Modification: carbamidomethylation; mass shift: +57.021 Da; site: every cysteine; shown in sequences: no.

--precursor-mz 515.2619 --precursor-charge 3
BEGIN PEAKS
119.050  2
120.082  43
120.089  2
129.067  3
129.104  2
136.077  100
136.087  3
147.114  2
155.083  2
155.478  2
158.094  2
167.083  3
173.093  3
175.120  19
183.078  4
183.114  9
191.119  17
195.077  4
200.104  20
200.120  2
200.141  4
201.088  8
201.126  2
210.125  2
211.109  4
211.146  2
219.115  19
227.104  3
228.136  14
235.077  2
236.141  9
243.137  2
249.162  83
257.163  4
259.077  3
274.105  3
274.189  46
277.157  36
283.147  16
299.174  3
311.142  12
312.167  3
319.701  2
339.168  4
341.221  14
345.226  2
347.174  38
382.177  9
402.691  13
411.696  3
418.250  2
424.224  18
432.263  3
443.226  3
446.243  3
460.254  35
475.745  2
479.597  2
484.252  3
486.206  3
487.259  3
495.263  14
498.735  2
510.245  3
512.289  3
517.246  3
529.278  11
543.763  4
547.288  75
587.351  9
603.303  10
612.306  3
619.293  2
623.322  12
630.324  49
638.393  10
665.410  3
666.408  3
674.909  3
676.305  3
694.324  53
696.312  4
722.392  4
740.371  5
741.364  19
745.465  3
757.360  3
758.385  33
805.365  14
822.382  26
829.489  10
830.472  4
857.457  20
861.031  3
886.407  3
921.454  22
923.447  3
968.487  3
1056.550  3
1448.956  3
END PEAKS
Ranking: {"LYFAQVQM(ox)SGEVR": "very strong"}
Modifications: oxidation on M8
Formula: C68H106N18O21S
Theoretical neutral mass: 1542.7501 Da
Intensity explained: 78%
Cleavages seen: 10 of 12
From protein: Calcipressin-3 (RCAN3, Q9UKA8)
Observed mass: 1542.764 Da
Residues whose order the peaks leave open: L1-Y2, G10-E11
Fragment matches: imm F = 120.082, imm Y = 136.077, y1-NH3 = 158.094, y1 = 175.120, internal FA-CO = 191.119, internal AQ = 200.104, internal QV-CO = 200.141, internal FA = 219.115, internal QV = 228.136, internal M(ox)S = 235.077, a2 = 249.162, y2-NH3 = 257.163, internal SGE = 274.105, y2 = 274.189, b2 = 277.157, internal YF-CO = 283.147, internal AQV = 299.174, internal YF = 311.142, internal FAQ = 347.174, internal YFA = 382.177, y7-H2O++ = 402.691, y7++ = 411.696, b3 = 424.224, y4-NH3 = 443.226, internal FAQV = 446.243, y4 = 460.254, b4 = 495.263, y5-H2O = 529.278, y5 = 547.288, b5 = 623.322, y6-CH4SO = 630.324, y6 = 694.324, b6 = 722.392, y7-CH4SO = 758.385, y7 = 822.382, y8-CH4SO = 857.457, y8 = 921.454, y10-CH4SO = 1056.550

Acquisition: Sampled organism(s): Homo sapiens. Protease used: trypsin. Peptide fragmentation: HCD.